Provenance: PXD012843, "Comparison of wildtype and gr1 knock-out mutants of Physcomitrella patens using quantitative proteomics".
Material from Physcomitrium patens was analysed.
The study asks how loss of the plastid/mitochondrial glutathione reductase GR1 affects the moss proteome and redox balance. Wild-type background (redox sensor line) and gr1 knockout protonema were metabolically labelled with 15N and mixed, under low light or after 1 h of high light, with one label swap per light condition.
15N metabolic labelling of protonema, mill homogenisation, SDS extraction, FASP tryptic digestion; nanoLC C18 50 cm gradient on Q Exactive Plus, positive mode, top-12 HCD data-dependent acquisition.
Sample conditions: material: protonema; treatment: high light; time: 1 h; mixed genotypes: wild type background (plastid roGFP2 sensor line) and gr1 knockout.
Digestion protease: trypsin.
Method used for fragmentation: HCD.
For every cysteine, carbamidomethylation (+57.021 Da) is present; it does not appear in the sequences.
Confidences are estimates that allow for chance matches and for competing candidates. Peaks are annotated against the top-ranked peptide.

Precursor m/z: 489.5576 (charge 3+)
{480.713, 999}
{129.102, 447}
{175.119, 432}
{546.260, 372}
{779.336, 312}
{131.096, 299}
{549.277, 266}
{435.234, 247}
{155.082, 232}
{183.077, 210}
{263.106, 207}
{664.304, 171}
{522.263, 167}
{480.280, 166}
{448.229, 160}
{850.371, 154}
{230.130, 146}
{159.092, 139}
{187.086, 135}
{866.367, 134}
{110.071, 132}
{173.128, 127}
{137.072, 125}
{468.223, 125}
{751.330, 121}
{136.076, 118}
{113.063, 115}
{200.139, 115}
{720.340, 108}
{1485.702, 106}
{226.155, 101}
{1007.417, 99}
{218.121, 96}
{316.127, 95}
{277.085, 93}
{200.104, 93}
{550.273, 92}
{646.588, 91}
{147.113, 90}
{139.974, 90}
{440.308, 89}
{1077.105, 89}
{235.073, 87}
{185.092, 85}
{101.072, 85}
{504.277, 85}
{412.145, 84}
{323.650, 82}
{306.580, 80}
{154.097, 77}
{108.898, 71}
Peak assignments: 175.119 -> y1 +R | 435.234 -> y3 +PY | 218.121 -> y3 2+ | 522.263 -> y4 +S | 751.330 -> y6 +ND | 866.367 -> y7 +D | 546.260 -> y9 2+ +PK | 277.085 -> b2 +M(+15.99)E | 468.223 -> precursor-CH4SO 3+ | 136.076 -> Y immonium
Assignment: M(+15.99)EVPKDNDSPYR
Confidence: 0.99
Alternative assignments: none found
PTMs: oxidation on M1; Molecular formula: C61H95N17O23S; Precursor mass error: +0.2 ppm; Intensity explained: 23%; Protein: Geranylgeranyl diphosphate reductase, chloroplastic (LOC112295439, A9U1T8); Residues: 231-242; Species: Physcomitrium patens; Order not fixed by the main ion series: M1-E2, P4-K5, N7-D8, P10-Y11